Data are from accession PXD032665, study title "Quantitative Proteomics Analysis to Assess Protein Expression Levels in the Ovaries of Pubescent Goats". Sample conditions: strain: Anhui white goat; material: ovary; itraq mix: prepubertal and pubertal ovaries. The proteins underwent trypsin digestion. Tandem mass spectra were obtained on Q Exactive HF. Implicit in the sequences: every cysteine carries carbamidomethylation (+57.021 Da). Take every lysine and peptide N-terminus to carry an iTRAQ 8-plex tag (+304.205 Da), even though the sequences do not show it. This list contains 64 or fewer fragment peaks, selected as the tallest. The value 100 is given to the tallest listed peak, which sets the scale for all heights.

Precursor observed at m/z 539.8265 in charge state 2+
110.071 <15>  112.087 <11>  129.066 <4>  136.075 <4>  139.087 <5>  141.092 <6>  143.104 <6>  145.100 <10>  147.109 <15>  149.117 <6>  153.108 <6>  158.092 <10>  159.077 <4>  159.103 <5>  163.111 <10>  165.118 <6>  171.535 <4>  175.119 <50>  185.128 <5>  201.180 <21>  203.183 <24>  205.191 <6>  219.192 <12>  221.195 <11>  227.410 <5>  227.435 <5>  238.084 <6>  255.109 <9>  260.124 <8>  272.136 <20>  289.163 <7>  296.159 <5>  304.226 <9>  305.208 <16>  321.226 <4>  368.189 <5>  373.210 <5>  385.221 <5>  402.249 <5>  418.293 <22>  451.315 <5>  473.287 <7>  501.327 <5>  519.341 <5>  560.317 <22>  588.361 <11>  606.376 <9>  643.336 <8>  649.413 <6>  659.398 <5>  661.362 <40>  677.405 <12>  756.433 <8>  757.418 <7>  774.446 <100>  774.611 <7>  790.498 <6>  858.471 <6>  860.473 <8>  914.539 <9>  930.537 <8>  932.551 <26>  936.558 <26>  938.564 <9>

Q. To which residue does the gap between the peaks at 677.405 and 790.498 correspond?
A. Subtraction gives 113.093, which matches the residue mass of leucine or isoleucine (L/I) (113.084).

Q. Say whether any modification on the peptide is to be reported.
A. No modification to report.

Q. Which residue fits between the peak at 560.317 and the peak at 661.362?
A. The match is threonine (T): gap 101.045, residue mass 101.048.

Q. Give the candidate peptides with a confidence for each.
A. LTSALNR (confidence 0.90); or ITSALNR (confidence 0.10)
These differ only by I and L, which have the same mass.

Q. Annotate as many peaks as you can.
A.
mz,ion
112.087,imm R-NH3
158.092,y1-NH3
175.119,y1
260.124,internal TSA
272.136,y2-NH3
289.163,y2
373.210,internal TSAL
385.221,y3-NH3
402.249,y3
418.293,b1
473.287,y4
501.327,b2-H2O
519.341,b2
560.317,y5
588.361,b3-H2O
606.376,b3
659.398,b4-H2O
661.362,y6
677.405,b4
790.498,b5

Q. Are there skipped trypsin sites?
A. Zero missed sites.

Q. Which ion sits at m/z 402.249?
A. The ion at m/z 402.249 is y3, corresponding to the last 3 residues (LNR), charge 1+.

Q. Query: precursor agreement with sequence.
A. Expected m/z 539.8297; deviation -6.0 ppm.

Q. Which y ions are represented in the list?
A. y1, y2, y3, y4, y5 and y6.